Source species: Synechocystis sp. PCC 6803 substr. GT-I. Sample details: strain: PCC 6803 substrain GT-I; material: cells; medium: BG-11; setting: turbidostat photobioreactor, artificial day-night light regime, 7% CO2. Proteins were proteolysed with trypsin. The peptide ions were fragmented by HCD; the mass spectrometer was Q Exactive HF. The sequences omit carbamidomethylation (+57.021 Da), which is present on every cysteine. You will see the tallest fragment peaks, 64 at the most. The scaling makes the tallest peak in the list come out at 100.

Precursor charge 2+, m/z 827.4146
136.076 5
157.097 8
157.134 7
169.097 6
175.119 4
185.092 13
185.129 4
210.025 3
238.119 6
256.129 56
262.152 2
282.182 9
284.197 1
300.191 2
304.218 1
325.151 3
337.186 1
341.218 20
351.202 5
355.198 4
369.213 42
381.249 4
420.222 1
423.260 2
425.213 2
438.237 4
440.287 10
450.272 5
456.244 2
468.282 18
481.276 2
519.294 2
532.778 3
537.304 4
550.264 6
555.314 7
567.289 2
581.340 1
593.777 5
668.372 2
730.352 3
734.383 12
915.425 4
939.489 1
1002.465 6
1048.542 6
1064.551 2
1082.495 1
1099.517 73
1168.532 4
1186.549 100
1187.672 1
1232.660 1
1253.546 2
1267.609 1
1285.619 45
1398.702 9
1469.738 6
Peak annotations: 175.12 is y1, 262.15 is y2, 425.21 is y3, 567.29 is y5, 730.35 is y6, 915.43 is y8, 1002.47 is y9, 1099.52 is y10, 550.26 is y10++, 1186.55 is y11, 593.78 is y11++, 1285.62 is y12, 1398.70 is y13, 1469.74 is y14, 185.09 is b2, 256.13 is b3, 369.21 is b4, 468.28 is b5, 555.31 is b6, 1082.50 is y10-NH3, 1168.53 is y11-H2O, 1267.61 is y12-H2O, 238.12 is b3-H2O, 351.20 is b4-H2O, 450.27 is b5-H2O, 537.30 is b6-H2O, 157.10 is a2, 341.22 is a4, 440.29 is a5, 157.13 is int(AL-CO), 169.10 is int(PA), 185.13 is int(AL), 282.18 is int(PAL), 284.20 is int(ALV), 300.19 is int(LVS), 381.25 is int(PALV), 136.08 is immonium Y
Match: SPALVSPSGQYAAYSR (0.99)
Explained intensity: 90% | Backbone bonds with an ion: 12 of 15 | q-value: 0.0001 | Source protein: Slr2052 protein (slr2052, P73094) | Protein positions: 108-123 | Taxon: Synechocystis sp. | Stretches of unproven order: S1-P2, G9-Q10